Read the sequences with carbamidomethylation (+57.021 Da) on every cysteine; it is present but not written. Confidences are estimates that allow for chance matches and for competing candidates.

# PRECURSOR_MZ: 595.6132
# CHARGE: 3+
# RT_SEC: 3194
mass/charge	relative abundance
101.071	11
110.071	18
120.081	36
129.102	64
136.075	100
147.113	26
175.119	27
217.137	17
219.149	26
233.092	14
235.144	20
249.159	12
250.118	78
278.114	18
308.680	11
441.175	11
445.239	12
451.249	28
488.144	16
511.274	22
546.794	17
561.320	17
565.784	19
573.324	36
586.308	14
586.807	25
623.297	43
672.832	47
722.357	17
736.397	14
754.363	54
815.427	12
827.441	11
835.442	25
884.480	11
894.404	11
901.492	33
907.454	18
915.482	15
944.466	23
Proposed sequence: NYYVDNDPDKGVMVR
Match confidence: 99%
Chemical formula: C77H117N21O26S
Theoretical neutral mass: 1783.8199 Da
Matched intensity: 46%
Backbone bonds with an ion: 7 of 14
Observed mass: 1783.818 Da
Peak identities: 136.075 (Imm-Y) | 175.119 (y1) | 250.118 (a2) | 278.114 (b2) | 441.175 (b3) | 451.249 (y8^2) | 561.320 (y5) | 565.784 (y10^2) | 623.297 (y11^2) | 672.832 (y12^2) | 754.363 (y13^2) | 901.492 (y8)

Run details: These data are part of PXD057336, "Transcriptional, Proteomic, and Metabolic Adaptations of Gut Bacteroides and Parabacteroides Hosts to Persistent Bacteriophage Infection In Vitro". Digestion enzyme: trypsin. These are HCD spectra acquired on Orbitrap Exploris 480.